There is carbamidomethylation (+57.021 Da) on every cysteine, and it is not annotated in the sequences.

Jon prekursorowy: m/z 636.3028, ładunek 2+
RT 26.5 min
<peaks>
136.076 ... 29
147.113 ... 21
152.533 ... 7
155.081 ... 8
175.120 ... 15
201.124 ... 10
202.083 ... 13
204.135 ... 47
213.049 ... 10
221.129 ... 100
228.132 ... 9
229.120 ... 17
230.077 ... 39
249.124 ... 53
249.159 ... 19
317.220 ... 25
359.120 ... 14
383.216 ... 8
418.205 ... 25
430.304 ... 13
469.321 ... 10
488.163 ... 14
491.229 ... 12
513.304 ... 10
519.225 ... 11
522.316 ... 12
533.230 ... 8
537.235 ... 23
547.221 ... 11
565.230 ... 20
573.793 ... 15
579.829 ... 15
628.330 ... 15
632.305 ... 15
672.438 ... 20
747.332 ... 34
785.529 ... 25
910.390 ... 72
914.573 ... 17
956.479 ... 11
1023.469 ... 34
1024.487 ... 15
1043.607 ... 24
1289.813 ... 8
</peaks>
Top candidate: TFIYDVDGGER, almost certain, 99%
Modified residues: none; Molecular formula: C56H82N14O20; Calculated mass: 1270.5830 Da; Mass error: +6.3 ppm; Matched intensity: 47%; Cleavages seen: 7 of 10; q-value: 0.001; Residues the ladder does not order: T1-F2, G8-E10
What each peak is:
a2 221.129
y8 910.390
b2 249.124
internal DGG 230.077
y7 747.332
y9 1023.469
imm. Y 136.076
y4 418.205
y6 632.305
y1 175.120
internal DGGE 359.120
y5 533.230

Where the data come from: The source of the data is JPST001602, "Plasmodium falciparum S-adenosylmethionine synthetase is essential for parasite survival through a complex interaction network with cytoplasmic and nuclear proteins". Sample details: organism: Plasmodium falciparum; strain: NF54; extract: streptavidin pull-down of biotinylated proteins; method: nanoLC-MS/MS Orbitrap Exploris 480 DDA positive mode. Protease for the digest: trypsin. Which fragmentation method? HCD.